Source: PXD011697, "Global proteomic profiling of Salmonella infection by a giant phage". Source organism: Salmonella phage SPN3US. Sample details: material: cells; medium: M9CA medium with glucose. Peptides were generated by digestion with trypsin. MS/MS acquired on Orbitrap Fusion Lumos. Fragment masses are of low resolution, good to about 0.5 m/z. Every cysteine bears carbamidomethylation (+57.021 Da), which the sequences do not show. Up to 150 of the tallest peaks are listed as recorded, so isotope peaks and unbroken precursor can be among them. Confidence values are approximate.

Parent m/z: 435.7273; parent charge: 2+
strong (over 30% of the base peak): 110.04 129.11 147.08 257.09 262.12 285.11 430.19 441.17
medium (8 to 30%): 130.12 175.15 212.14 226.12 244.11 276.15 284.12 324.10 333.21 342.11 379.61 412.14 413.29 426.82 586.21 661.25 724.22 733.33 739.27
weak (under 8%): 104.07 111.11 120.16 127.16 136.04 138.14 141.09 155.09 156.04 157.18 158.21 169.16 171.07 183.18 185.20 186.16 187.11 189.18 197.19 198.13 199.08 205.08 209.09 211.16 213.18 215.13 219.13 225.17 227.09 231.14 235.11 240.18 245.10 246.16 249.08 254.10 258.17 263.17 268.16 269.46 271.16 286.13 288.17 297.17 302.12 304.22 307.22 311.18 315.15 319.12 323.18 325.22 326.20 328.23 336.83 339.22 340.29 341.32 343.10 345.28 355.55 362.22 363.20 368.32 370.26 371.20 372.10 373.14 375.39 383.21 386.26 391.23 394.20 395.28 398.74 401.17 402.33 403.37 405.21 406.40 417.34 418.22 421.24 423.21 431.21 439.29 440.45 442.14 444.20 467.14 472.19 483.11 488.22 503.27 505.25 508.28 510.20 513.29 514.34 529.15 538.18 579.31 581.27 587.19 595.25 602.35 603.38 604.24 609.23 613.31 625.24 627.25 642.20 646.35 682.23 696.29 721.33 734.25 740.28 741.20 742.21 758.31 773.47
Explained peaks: 129.11 y1-H2O; 147.08 y1; 244.11 y2-H2O; 257.09 a2; 262.12 y2; 285.11 b2; 324.10 b3-H2O; 333.21 y3; 342.11 b3; 412.14 y4-H2O; 423.21 b4-H2O; 426.82 parent-H2O++; 430.19 y4; 431.21 y4 13C; 441.17 b4; 442.14 b4 13C; 538.18 b5; 586.21 y6; 587.19 y6 13C; 609.23 b6; 724.22 b7; 733.33 y7; 734.25 y7 13C
Proposed peptide: HFGVPADK
Est. probability: 99%
Modified residues: none
Formula: C40H59N11O11
Error: +0.6 ppm
Bonds covered: 7 of 7
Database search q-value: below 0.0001
Protein: 5' nucleotidase, deoxy (Pyrimidine), cytosolic type C protein (NT5C) (SPN3US_0248, G5DEZ1)
Protein positions: 103-110
Species: Salmonella phage
Precursor neutral mass: 869.440 Da
Residues whose order the peaks leave open: none